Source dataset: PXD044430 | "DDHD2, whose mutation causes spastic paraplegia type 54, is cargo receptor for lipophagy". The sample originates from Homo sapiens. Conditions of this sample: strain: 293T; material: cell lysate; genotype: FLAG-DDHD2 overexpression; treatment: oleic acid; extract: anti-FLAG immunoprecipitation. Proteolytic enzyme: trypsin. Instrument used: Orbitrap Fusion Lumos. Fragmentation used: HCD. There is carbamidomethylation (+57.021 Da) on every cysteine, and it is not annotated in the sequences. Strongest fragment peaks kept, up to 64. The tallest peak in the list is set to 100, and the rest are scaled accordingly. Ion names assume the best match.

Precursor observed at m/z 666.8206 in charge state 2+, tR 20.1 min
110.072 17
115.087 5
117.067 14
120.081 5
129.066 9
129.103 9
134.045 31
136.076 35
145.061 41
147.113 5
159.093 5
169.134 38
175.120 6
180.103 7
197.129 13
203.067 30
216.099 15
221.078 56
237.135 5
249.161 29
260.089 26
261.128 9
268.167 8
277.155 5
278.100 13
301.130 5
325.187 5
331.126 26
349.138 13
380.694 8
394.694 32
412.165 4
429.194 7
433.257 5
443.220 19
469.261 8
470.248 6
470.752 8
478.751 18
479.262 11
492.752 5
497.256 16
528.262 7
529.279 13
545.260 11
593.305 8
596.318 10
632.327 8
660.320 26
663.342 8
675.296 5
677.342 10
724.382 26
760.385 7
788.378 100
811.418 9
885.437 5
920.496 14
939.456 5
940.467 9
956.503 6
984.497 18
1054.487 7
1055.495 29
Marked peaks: y1 = 134.045, y2 = 221.078, y3 = 278.100, y4 = 349.138, y6 = 545.260, b2 = 261.128, b4 = 497.256, b5 = 660.320, b6 = 788.378, b6²⁺ = 394.694, b7 = 885.437, b7²⁺ = 443.220, b8 = 984.497, b8²⁺ = 492.752, y2-H2O = 203.067, y3-H2O = 260.089, y4-H2O = 331.126, y10-NH3 = 1055.495, b2-CH4SO = 197.129, b4-CH4SO = 433.257, b5-CH4SO = 596.318, b6-CH4SO = 724.382, b8-CH4SO = 920.496, a4 = 469.261, a5 = 632.327, a6 = 760.385, a8 = 956.503, int GS-CO = 117.067, int AG = 129.066, int GS = 145.061, int AGS = 216.099, int VH = 237.135, int PVA = 268.167, int HY = 301.130, int QPV = 325.187, int VHYQ = 528.262, immonium H = 110.072, immonium Y = 136.076
Best match: LM[+15.9949]VHYQPVAGSD, 99%
Modifications: oxidation on M2 | Theoretical neutral mass: 1331.6180 Da | Bonds covered: 9 of 11 | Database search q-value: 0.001 | Species: Homo sapiens | Precursor neutral mass: 1331.627 Da | Specificity: one end was not made by the enzyme | Residues whose order the peaks leave open: L1-M2, V3-H4